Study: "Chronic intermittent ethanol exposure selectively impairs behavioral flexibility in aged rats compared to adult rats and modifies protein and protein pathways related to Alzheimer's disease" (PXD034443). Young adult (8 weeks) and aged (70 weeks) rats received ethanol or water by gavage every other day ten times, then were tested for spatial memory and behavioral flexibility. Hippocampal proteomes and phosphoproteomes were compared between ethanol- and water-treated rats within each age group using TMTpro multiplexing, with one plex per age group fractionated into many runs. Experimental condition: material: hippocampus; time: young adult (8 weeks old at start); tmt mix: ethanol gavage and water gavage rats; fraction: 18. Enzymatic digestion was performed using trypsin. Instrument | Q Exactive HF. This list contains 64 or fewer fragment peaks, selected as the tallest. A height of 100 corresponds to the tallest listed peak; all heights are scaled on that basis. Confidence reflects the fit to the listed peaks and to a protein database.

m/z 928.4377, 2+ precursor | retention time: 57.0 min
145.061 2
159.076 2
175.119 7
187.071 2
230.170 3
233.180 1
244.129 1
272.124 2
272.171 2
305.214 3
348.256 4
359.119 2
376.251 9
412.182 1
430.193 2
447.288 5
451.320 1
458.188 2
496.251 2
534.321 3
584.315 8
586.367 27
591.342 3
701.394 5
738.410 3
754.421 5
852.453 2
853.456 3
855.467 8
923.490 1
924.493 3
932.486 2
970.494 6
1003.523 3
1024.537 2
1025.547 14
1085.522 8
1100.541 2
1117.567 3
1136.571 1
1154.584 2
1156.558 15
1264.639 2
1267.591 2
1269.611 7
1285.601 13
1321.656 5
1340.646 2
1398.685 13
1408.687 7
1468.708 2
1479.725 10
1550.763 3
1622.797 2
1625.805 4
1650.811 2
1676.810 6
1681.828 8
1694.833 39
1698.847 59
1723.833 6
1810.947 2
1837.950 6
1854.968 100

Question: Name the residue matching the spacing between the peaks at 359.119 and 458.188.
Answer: A gap of 99.069 fits valine (V), residue mass 99.068.

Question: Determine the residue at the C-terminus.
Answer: Residue: arginine (R).

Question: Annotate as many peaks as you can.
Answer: 159.076 = a2 | 175.119 = y1 | 187.071 = b2 | 272.124 = int DGV | 272.171 = y2 | 359.119 = b4 | 430.193 = a5 | 458.188 = b5 | 496.251 = y5-NH3 | 584.315 = y6 | 754.421 = y8 | 855.467 = y9 | 970.494 = y10 | 1085.522 = y11 | 1156.558 = y12 | 1267.591 = y13-H2O | 1285.601 = y13 | 1398.685 = y14

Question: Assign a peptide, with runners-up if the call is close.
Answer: DADGVLEADDTGIAPGSPR
P(correct): 99%

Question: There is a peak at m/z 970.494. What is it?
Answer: That's y10 at m/z 970.494, in other words the last 10 residues (DTGIAPGSPR), charge 1+.

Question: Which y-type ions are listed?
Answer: y1, y2, y6, y8, y9, y10, y11, y12, y13 and y14.